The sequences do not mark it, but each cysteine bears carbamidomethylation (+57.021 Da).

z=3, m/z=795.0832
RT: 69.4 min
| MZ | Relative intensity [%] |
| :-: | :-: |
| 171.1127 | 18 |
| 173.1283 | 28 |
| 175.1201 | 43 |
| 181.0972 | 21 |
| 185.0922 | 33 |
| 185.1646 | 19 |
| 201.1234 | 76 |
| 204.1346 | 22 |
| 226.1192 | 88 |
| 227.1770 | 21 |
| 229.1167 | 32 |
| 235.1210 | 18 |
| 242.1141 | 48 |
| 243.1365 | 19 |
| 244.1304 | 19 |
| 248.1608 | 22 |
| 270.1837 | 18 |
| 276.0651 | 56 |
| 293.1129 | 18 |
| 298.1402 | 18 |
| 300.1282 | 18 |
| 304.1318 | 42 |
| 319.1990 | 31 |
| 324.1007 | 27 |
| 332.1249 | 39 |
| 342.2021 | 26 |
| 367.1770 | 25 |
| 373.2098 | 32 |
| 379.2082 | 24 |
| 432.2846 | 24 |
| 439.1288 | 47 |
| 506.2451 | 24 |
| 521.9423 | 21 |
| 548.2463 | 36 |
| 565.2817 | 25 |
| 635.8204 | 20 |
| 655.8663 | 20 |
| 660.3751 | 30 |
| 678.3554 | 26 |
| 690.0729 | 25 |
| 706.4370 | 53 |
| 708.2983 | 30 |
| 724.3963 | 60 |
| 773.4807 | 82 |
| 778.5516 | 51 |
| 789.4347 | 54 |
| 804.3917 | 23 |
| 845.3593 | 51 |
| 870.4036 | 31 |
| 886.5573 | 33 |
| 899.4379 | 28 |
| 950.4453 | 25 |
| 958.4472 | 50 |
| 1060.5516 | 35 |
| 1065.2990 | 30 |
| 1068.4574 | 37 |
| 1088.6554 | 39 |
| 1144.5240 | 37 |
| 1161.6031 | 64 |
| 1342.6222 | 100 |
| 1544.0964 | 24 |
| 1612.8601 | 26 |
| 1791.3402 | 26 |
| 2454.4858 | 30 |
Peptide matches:
- QLHDAISGAGTDETTIIEVLATK [90%]
Modified residues: none
Monoisotopic mass: 2382.2278 Da
Mass error: -0.0 ppm
Explained intensity: 16%
Cleavages seen: 9 of 22
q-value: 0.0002
Protein match: Annexin (RRG08_061741, A0AAE1A8E2)
Protein positions: 91-113
Neutral mass: 2382.228 Da
Peak annotations: 248.1608 = y2, 319.1990 = y3, 379.2082 = b3, 432.2846 = y4, 548.2463 = b5-NH3, 565.2817 = b5, 678.3554 = b6, 773.4807 = y7, 804.3917 = b8-H2O, 886.5573 = y8, 1088.6554 = y10

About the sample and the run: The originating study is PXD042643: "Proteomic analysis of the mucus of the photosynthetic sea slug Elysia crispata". The biological material was derived from Elysia crispata. The study characterises the protein composition of mucus secreted by the photosynthetic sea slug Elysia crispata. Mucus was collected from laboratory-reared adults as three pooled samples (seven animals each) to assess sampling reproducibility and annotate mucus protein functions. Mucus extracted in Tris/urea/SDS buffer, reduced, alkylated, acetone-precipitated; SDS-PAGE, in-gel trypsin digestion; nanoLC (EASY-Spray C18, 120 min gradient) on Q Exactive Orbitrap MS/MS. Sample conditions: material: mucus; time: adult. enzyme=trypsin. The instrument in this experiment was Q Exactive; ions were fragmented by HCD.